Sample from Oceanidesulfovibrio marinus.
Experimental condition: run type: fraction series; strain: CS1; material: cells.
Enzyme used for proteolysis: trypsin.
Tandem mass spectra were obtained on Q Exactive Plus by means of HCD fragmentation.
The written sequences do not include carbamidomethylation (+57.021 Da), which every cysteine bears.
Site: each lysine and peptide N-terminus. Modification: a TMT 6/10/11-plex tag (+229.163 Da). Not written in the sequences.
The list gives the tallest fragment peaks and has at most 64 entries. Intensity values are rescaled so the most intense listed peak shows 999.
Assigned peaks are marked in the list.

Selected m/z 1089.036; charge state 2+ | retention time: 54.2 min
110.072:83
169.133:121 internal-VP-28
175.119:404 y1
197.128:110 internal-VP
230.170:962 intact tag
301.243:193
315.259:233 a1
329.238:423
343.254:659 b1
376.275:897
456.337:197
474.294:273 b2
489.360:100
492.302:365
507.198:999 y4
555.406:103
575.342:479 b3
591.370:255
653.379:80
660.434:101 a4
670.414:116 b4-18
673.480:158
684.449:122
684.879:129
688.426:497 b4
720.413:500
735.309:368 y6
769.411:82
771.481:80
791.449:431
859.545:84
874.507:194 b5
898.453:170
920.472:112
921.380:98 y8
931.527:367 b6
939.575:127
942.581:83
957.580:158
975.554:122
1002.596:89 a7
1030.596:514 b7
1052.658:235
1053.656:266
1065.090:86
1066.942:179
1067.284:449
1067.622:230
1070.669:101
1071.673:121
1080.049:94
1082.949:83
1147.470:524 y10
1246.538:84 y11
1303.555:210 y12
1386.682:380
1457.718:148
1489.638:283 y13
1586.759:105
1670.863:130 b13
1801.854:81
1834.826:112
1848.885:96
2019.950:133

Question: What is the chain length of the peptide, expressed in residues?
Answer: 17 amino acid residues.

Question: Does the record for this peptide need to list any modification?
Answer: None.

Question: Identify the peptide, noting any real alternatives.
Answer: IMTIWGVPEADIDGCDR
Estimated confidence: 0.99
Further peaks fit a co-eluting peptide: VYVEAPIYDEFMDK/2 at m/z 1089.07, with 376.275 y1, 492.302 b2, 591.370 b3, 720.413 b4, 769.411 y4, 791.449 b5, 898.453 y5, 1386.682 y9, 1457.718 y10, 1586.759 y11, 1801.854 b13, 1848.885 y13